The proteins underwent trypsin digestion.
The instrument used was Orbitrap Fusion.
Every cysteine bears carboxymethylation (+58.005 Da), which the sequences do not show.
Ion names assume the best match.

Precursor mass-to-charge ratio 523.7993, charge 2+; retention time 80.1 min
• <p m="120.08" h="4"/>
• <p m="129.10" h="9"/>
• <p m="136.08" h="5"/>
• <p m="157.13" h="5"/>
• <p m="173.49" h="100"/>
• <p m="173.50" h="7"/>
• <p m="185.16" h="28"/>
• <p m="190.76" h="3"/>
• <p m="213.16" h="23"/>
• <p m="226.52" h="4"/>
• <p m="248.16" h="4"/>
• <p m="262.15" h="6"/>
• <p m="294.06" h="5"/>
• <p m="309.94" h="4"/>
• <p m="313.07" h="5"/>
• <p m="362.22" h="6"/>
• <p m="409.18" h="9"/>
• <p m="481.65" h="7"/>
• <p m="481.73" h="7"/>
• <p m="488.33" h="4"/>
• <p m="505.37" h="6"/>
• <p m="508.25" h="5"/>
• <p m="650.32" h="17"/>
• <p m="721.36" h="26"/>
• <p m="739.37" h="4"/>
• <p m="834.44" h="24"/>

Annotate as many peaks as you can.
y2 +TK 248.16, y3 +C 409.18, y4 +V 508.25, y6 +AA 650.32, y7 +A 721.36, y8 +L 834.44, b2 +VL 213.16, y1-H2O 129.10, a2 185.16

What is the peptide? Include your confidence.
VLLAAAVCTK
Assignment confidence: 99%

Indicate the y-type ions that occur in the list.
y2, y3, y4, y6, y7 and y8.